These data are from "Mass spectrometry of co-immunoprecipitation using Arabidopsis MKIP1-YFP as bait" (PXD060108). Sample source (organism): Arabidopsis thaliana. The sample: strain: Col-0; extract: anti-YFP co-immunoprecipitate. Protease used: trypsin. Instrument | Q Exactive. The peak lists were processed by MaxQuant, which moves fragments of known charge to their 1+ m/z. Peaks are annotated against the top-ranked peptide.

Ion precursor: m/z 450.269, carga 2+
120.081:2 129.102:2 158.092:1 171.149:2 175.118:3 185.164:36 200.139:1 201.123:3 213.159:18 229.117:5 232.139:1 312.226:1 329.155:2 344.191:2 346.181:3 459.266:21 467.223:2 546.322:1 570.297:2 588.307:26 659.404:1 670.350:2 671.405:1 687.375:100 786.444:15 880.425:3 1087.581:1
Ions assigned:
| m/z | ion |
|---|---|
| 175.118 | y1 |
| 232.139 | y2 |
| 346.181 | y3 |
| 459.266 | y4 |
| 588.307 | y5 |
| 687.375 | y6 |
| 344.191 | y6++ |
| 786.444 | y7 |
| 213.159 | b2 |
| 312.226 | b3 |
| 158.092 | y1-NH3 |
| 329.155 | y3-NH3 |
| 570.297 | y5-H2O |
| 670.350 | y6-NH3 |
| 185.164 | a2 |
| 201.123 | internal-VE-CO |
| 229.117 | internal-VE |
Likeliest peptide: IVVELNGR, almost certain, 99%
Mods: none
Formula: C39H70N12O12
Calculated mass: 898.5236 Da
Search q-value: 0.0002
Observed mass: 898.523 Da
Residues the ladder does not order: none